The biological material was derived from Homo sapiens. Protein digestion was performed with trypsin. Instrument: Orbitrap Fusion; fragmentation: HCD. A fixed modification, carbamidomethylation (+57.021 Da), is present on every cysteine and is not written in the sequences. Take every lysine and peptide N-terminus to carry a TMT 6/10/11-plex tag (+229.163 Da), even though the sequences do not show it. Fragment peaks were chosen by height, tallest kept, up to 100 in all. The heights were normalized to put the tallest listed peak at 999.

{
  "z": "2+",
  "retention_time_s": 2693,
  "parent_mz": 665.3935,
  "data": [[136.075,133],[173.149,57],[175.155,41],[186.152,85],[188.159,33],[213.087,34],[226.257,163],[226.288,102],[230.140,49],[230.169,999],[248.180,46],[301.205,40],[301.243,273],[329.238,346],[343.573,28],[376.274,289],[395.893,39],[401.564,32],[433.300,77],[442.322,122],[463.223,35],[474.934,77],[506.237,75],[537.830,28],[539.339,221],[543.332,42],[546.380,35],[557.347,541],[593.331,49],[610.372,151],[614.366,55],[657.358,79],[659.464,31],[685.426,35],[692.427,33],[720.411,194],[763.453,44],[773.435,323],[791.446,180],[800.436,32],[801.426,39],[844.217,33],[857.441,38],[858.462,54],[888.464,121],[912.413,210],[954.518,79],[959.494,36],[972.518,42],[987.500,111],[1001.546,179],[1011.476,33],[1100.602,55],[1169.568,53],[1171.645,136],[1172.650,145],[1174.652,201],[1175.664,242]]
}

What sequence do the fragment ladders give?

Charge 2+ and m/z 665.3935 put the neutral mass of the precursor at 1328.772 Da.

y series, read from the C-terminus, starting from water plus a proton (19.018):
y1 376.274: +357.256 = K(+229.16)
y2 539.339: +163.065 = Y
y3 610.372: +71.033 = A
y4 773.435: +163.063 = Y
y5 888.464: +115.029 = D
y6 1001.546: +113.082 = L/I
Mass difference, last y ion to MH+: 328.23 = V with the terminal +229.16

b series, N-terminal end first, starting from the mass of a proton (1.007):
b1 329.238: +328.231 = V with the terminal +229.16
b2 442.322: +113.084 = L/I
b3 557.347: +115.025 = D
b4 720.411: +163.064 = Y
b5 791.446: +71.035 = A
b6 954.518: +163.072 = Y
Delta (MH+ - H2O - last b): 357.25 = K(+229.16)

VLDYAYK is the matched peptide, and its calculated mass is 1328.775 Da. The mass differences alone cannot distinguish L from I.

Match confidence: very strong
Fragment matches:
- immonium Y, 136.075
- tag ion, 230.169
- a1, 301.243
- b1, 329.238
- y1, 376.274
- b2, 442.322
- y2, 539.339
- b3, 557.347
- y3, 610.372
- b4, 720.411
- a5, 763.453
- y4, 773.435
- b5, 791.446
- y5, 888.464
- b6, 954.518
- y6, 1001.546